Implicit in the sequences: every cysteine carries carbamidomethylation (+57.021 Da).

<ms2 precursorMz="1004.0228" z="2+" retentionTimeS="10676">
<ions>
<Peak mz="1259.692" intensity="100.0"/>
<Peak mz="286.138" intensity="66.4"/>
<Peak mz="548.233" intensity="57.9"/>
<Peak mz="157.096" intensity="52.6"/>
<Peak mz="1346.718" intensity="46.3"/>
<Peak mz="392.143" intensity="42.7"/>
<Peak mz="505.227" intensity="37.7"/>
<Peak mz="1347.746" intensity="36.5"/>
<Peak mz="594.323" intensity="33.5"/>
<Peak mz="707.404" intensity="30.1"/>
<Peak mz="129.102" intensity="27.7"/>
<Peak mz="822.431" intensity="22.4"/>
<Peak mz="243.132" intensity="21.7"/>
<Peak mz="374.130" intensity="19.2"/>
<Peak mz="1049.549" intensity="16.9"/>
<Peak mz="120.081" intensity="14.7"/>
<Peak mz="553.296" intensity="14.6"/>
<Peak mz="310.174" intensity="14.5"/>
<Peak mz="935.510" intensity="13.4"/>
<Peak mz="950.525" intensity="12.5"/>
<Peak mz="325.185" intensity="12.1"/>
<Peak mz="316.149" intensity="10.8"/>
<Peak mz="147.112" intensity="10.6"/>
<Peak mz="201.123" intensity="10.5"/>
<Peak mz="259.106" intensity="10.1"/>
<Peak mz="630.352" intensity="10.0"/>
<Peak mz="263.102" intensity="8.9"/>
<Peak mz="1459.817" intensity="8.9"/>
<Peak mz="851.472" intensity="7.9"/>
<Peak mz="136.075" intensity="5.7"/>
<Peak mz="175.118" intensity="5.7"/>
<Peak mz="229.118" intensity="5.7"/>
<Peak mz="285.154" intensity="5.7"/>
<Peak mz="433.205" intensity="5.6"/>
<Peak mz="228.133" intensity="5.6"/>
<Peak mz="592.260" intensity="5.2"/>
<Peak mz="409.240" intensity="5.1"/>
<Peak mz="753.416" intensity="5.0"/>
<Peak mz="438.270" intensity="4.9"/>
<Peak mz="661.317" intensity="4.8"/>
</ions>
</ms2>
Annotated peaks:
mz,ion
147.112,y1
310.174,y2
409.240,y3
594.323,y5
707.404,y6
822.431,y7
935.510,y8
1049.549,y9
1259.692,y11
630.352,y11^2
1346.718,y12
1459.817,y13
157.096,b1
286.138,b2
433.205,b3
548.233,b4
661.317,b5
129.102,a1
201.123,internal LS
228.133,internal LN
229.118,internal DL
263.102,internal FD
285.154,internal GQV
316.149,internal DLS
325.185,internal PLN
374.130,internal EFD-H2O
392.143,internal EFD
438.270,internal PLNL
505.227,internal EFDL
553.296,internal PLNLD
120.081,F immonium
136.075,Y immonium
Peptide call: (+43.01)-LEFDLSPLNLDIGQVYK (99%)
Mods: carbamylation on the N-terminus
Chemical formula: C92H143N21O29
Error: -2.5 ppm
Share of listed intensity explained: 87%
Backbone bonds with an ion: 14 of 16
Source protein: L-aminoadipate-semialdehyde dehydrogenase-phosphopantetheinyl transferase (AASDHPPT, Q9NRN7)
Protein positions: 198-214
Organism: Homo sapiens
Residues the ladder does not order: P7-L8, G13-Q14

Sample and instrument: The sample originates from Homo sapiens. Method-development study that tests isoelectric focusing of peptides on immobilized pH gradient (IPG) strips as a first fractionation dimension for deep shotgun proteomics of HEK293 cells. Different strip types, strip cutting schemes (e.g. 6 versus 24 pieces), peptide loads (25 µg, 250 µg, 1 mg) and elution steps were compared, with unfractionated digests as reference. The sample: run type: fraction series; strain: HEK293; material: cells; dose: 1 mg peptide; fraction: 01. The peptides result from digestion with trypsin. Fragmentation used: HCD.